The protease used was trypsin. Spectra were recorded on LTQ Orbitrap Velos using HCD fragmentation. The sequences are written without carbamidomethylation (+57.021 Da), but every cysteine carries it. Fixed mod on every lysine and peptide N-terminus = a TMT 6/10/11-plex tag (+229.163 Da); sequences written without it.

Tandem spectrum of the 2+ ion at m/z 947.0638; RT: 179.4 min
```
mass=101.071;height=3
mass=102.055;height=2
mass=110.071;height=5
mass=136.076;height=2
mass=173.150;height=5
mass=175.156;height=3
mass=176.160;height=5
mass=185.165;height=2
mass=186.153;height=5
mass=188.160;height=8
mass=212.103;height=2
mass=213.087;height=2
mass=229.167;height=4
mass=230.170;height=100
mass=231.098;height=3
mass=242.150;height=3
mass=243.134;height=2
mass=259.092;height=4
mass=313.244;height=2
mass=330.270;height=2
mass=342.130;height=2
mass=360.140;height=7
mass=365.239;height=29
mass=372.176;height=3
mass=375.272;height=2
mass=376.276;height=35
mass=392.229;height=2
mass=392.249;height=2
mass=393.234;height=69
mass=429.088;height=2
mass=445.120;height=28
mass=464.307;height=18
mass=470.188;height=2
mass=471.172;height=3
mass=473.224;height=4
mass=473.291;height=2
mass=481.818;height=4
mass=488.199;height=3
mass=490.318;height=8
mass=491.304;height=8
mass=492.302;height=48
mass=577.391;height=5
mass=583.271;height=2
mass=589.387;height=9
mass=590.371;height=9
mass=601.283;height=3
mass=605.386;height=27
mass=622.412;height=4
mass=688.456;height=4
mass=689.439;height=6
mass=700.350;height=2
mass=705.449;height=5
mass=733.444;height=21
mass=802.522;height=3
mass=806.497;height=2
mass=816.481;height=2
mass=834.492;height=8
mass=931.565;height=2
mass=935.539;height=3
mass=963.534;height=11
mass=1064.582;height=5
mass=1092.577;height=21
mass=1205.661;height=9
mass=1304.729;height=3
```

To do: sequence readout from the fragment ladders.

The precursor has m/z 947.0638 and charge 2+, which gives a neutral mass of 1892.113 Da.

y ions in order from the C-terminus, measured from water plus a proton (19.018):
y1 376.276: +357.258 = K(+229.16)
y2 490.318: +114.042 = N
y3 589.387: +99.069 = V
y4 688.456: +99.069 = V
Difference between MH+ and the last y ion: 1204.66 = an unread stretch

b series (read from the N-terminus; start 1.007, a proton):
b1 393.234: +392.227 = Y with the terminal +229.16
b2 492.302: +99.068 = V
b3 605.386: +113.084 = L/I
b4 733.444: +128.058 = Q
b5 834.492: +101.048 = T
b6 963.534: +129.042 = E
b7 1092.577: +129.043 = E
b8 1205.661: +113.084 = L/I
b9 1304.729: +99.068 = V
What remains between the final b ion and the whole peptide (MH+, less water)? 570.38 = an unread stretch

The peptide that matches is YVLQTEELVVNK, with a calculated mass of 1892.102 Da. Caveat: nothing in these steps tells L from I.

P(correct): 90%
Assignments: whole tag at 230.170, b1 at 393.234, b2 at 492.302, y1 at 376.276, a1 at 365.239, b3 at 605.386, b7 at 1092.577, b4 at 733.444, a2 at 464.307, b6 at 963.534, b8 at 1205.661, y3 at 589.387, b5 at 834.492, y2 at 490.318, int. TEE at 360.140, a7 at 1064.582, a4 at 705.449, a3 at 577.391, int. EE at 259.092, y4 at 688.456, int. TEEL at 473.224, int. LQ at 242.150, int. QTEE at 488.199, b9 at 1304.729, int. EEL at 372.176, imm. Q at 101.071, int. TE at 231.098, a6 at 935.539, int. TE-H2O at 213.087, imm. Y at 136.076, a5 at 806.497, int. TEE-H2O at 342.130, int. EL at 243.134, imm. E at 102.055, y2-NH3 at 473.291, b5-H2O at 816.481